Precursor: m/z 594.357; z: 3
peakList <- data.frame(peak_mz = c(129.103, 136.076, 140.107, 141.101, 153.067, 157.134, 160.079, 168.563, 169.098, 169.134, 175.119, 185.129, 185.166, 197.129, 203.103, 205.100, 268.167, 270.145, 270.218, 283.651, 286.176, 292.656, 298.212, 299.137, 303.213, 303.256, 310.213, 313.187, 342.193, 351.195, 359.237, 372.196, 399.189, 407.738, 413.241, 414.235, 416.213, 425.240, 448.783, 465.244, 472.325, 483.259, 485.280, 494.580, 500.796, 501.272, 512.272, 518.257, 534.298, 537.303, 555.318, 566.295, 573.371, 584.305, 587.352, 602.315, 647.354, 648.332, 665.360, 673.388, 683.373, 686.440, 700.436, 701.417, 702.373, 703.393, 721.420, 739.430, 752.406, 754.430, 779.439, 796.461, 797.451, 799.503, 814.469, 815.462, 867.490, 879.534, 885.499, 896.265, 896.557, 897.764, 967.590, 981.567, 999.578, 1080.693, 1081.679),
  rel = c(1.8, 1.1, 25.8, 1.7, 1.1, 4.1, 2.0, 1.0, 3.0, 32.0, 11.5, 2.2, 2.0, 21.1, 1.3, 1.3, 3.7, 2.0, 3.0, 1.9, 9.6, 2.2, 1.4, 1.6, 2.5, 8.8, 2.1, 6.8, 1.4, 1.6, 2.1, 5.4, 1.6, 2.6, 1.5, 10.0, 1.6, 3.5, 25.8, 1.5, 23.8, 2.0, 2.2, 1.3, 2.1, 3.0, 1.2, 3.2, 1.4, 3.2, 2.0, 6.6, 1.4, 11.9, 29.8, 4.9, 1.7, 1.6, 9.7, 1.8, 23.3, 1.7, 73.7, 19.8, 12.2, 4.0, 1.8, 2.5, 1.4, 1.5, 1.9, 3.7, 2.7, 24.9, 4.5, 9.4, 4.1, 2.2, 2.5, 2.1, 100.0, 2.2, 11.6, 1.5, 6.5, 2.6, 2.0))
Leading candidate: TK(prop)QSTVLAPVIDLK(prop)R 90%
Elemental formula: C80H141N21O24; Backbone bonds with an ion: 13 of 14; Protein match: Splicing factor 45 (RBM17, Q96I25); Location: 45-59; Observed mass: 1780.049 Da; Order not fixed by the main ion series: T1-K2
Assigned peaks:
| m/z | ion |
|---|---|
| 896.557 | y7 |
| 700.436 | y5 |
| 169.134 | int. PV-CO |
| 587.352 | y4 |
| 448.783 | y7²⁺ |
| 799.503 | y6 |
| 472.325 | y3 |
| 683.373 | b6-H2O |
| 197.129 | int. PV |
| 584.305 | b5-H2O |
| 967.590 | y8 |
| 175.119 | y1 |
| 414.235 | b3 |
| 286.176 | b2 |
| 313.187 | int. K(prop)Q |
| 602.315 | b5 |
| 814.469 | b7 |
| 157.134 | int. LA-CO |
| 867.490 | b8-H2O |
| 796.461 | b7-H2O |
| 268.167 | b2-H2O |
| 425.240 | int. PVID |
| 270.218 | int. LK(prop)-CO |
| 501.272 | b4 |
| 169.098 | int. AP |
| 407.738 | b7²⁺ |
| 885.499 | b8 |
| 292.656 | b5-H2O²⁺ |
| 879.534 | y7-NH3 |
| 185.129 | int. LA |
| 310.213 | int. PVI |
| 359.237 | y2 |
| 483.259 | b4-H2O |
| 141.101 | int. AP-CO |
| 416.213 | int. QSTV |
| 351.195 | b6²⁺ |
| 413.241 | int. DLK(prop) |
| 342.193 | b6-H2O²⁺ |
| 298.212 | int. LK(prop) |

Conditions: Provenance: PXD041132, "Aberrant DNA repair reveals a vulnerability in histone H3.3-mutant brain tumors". The sample material stems from Homo sapiens. Recorded for this sample: strain: U2OS; material: cells (histone gel bands from total extract). Digested with trypsin. Note that the data were acquired on Q Exactive HF with HCD fragmentation.